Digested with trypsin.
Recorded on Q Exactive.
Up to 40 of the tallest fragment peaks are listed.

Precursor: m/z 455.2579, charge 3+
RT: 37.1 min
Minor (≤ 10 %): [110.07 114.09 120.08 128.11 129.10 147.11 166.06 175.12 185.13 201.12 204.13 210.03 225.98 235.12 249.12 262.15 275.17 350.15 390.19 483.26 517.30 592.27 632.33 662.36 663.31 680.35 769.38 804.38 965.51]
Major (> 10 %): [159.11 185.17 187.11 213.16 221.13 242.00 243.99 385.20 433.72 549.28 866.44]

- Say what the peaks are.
  y1 (147.11), y2 (204.13), y3 (275.17), y5 (517.30), y6 (632.33), y7 (769.38), y7 2+ (385.20), y8 (866.44), y8 2+ (433.72), y9 (965.51), y9 2+ (483.26), b2 (187.11), y1-H2O (129.10), a2 (159.11), internal-VL-CO (185.17), internal-VL (213.16), internal-PH (235.12), internal-PHD (350.15), internal-PHDLE (592.27), internal-PHDLEA (663.31), imm(H) (110.07)

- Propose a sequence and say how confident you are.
  SVVLVPHDLEAGK (confident)

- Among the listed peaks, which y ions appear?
  y1, y2, y3, y5, y6, y7, y8 and y9.

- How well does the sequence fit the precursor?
  The error is +0.8 ppm relative to the theoretical m/z of 455.2575.

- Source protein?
  Threonine synthase (thrC-like, Q0RB65), residues 172 to 184.